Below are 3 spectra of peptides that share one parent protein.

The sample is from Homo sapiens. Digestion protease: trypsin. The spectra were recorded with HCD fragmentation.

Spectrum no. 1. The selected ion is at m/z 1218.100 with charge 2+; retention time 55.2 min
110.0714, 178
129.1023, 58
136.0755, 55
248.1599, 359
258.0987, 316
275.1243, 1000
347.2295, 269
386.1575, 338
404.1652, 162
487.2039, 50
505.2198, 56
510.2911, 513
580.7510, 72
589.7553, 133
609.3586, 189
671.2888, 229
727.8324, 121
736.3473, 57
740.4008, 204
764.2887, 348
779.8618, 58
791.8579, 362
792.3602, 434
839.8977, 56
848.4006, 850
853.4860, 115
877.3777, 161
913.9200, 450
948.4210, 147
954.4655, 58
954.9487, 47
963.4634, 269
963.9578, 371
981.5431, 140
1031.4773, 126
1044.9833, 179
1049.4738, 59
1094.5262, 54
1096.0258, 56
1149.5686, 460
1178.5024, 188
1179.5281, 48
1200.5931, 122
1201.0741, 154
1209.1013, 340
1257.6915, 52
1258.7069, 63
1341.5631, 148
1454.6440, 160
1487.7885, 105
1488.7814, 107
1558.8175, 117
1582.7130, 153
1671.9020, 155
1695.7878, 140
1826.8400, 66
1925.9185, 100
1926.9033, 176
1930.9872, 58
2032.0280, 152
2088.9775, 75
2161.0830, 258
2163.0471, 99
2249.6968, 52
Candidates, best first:
1) HHETSGDLATEYLQLMVYVTK (high)
Ion assignments:
248.1599 y2+
347.2295 y3+
510.2911 y4+
609.3586 y5+
740.4008 y6+
853.4860 y7+
981.5431 y8+
1257.6915 y10+
1487.7885 y12+
1558.8175 y13+
1671.9020 y14+
1930.9872 y17+
2032.0280 y18+
2161.0830 y19+
1149.5686 y20++
275.1243 b2+
404.1652 b3+
505.2198 b4+
764.2887 b7+
877.3777 b8+
948.4210 b9+
1049.4738 b10+
1178.5024 b11+
589.7553 b11++
1341.5631 b12+
671.2888 b12++
1454.6440 b13+
727.8324 b13++
1582.7130 b14+
791.8579 b14++
1695.7878 b15+
848.4006 b15++
1826.8400 b16+
913.9200 b16++
1925.9185 b17+
963.4634 b17++
2088.9775 b18+
1044.9833 b18++
1094.5262 b19++
129.1023 y1-H2O+
386.1575 b3-H2O+
487.2039 b4-H2O+
580.7510 b11-H2O++
839.8977 b15-NH3++
954.4655 b17-H2O++
954.9487 b17-NH3++
1209.1013 prec-H2O++
110.0714 H immonium
136.0755 Y immonium
792.3602 b14++ iso1
963.9578 b17++ iso1
1488.7814 y12+ iso1

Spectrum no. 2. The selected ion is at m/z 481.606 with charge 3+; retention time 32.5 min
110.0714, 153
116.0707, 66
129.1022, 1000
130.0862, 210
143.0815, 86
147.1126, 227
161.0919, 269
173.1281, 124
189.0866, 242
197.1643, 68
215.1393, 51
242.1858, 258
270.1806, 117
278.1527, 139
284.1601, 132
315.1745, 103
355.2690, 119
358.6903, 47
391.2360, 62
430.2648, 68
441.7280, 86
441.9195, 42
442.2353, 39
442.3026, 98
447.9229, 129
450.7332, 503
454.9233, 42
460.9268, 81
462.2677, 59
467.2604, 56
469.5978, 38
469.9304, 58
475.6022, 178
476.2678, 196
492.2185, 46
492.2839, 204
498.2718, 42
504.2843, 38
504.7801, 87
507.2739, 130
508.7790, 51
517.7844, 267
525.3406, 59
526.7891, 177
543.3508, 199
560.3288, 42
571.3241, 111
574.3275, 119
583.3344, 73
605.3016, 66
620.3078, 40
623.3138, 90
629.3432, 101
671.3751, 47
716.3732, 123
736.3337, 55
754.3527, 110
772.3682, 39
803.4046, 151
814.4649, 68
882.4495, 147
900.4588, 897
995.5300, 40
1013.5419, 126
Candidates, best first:
1) TSIKIPSSHTLMK (high)
Ion assignments:
147.1126 y1+
278.1527 y2+
391.2360 y3+
492.2839 y4+
629.3432 y5+
315.1745 y5++
716.3732 y6+
358.6903 y6++
803.4046 y7+
900.4588 y8+
450.7332 y8++
1013.5419 y9+
507.2739 y9++
571.3241 y10++
671.3751 y12++
447.9229 y12+++
189.0866 b2+
430.2648 b4+
543.3508 b5+
814.4649 b8+
476.2678 b9++
526.7891 b10++
583.3344 b11++
129.1022 y1-H2O+
130.0862 y1-NH3+
882.4495 y8-H2O+
441.7280 y8-H2O++
995.5300 y9-H2O+
498.2718 y9-H2O++
284.1601 b3-H2O+
525.3406 b5-H2O+
467.2604 b9-H2O++
517.7844 b10-H2O++
574.3275 b11-H2O++
161.0919 a2+
475.6022 prec-H2O+++
215.1393 internal TL
242.1858 internal IK
355.2690 internal IKI
442.3026 internal SIKI
623.3138 internal PSSHTL
110.0714 H immonium

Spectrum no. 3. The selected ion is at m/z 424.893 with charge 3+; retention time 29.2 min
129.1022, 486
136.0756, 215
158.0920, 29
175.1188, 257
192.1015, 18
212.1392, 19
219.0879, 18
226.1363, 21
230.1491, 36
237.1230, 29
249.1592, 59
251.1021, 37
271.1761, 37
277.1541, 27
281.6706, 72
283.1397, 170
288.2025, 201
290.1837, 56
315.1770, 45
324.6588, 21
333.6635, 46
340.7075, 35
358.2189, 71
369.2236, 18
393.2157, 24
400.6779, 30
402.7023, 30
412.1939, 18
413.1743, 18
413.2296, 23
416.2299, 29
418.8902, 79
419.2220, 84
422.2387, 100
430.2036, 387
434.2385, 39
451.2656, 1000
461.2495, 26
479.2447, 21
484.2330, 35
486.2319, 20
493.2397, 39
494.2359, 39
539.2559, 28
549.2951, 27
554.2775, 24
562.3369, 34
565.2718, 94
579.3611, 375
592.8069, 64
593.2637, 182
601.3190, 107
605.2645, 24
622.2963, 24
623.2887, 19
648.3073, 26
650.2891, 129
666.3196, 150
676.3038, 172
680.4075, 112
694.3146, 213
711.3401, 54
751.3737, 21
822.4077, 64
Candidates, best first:
1) ASRDYTKYLR (high)
Ion assignments:
175.1188 y1+
288.2025 y2+
451.2656 y3+
226.1363 y3++
579.3611 y4+
290.1837 y4++
680.4075 y5+
340.7075 y5++
422.2387 y6++
601.3190 y9++
315.1770 b3+
158.0920 b3++
430.2036 b4+
593.2637 b5+
694.3146 b6+
822.4077 b7+
493.2397 b8++
271.1761 y2-NH3+
434.2385 y3-NH3+
562.3369 y4-NH3+
281.6706 y4-NH3++
413.2296 y6-H2O++
549.2951 y8-NH3++
592.8069 y9-NH3++
412.1939 b4-H2O+
413.1743 b4-NH3+
676.3038 b6-H2O+
402.7023 b7-H2O++
484.2330 b8-H2O++
565.2718 a5+
666.3196 a6+
418.8902 prec-H2O+++
419.2220 prec-NH3+++
212.1392 internal TK-H2O
230.1491 internal TK
249.1592 internal YL-CO
277.1541 internal YL
393.2157 internal YTK
136.0756 Y immonium

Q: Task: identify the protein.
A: Tumor necrosis factor ligand superfamily member 11 (TNFSF11, O14788).

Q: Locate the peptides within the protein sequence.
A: ASRDYTKYLR (4-13), HHETSGDLATEYLQLMVYVTK (224-244), TSIKIPSSHTLMK (245-257).

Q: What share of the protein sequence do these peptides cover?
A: The sequence coverage is 44 of 317 residues, equal to 14%.